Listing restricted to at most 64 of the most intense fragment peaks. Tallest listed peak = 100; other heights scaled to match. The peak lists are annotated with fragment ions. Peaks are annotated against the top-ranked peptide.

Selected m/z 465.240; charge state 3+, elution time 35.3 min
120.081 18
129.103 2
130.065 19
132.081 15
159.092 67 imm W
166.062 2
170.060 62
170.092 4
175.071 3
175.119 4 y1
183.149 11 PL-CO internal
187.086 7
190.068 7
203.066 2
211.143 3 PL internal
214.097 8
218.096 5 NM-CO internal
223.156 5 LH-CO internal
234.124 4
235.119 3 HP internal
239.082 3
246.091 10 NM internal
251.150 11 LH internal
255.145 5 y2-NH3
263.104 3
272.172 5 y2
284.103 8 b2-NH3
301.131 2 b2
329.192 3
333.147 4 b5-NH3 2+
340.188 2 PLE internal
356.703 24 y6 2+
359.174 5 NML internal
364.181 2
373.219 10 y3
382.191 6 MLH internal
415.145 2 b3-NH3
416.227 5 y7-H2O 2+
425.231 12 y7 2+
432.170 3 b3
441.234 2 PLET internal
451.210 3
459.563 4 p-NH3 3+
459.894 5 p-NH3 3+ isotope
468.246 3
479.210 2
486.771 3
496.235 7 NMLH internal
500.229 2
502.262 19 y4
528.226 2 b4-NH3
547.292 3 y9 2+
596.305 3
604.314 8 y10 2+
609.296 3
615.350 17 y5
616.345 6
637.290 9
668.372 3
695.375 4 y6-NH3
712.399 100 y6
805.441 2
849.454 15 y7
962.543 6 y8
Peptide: WNMLHPLETPR
Match probability: 99%
Calculated mass: 1392.6972 Da; Share of listed intensity explained: 67%; Bond coverage: 10 of 10; Taxon: Escherichia coli; Observed mass: 1392.698 Da; Order taken from the database: none

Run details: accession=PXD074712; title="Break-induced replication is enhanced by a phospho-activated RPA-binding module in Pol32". Species in the dataset: Escherichia coli and Saccharomyces cerevisiae. The proteins underwent trypsin digestion. How were the spectra acquired? On Orbitrap Exploris 480, using HCD.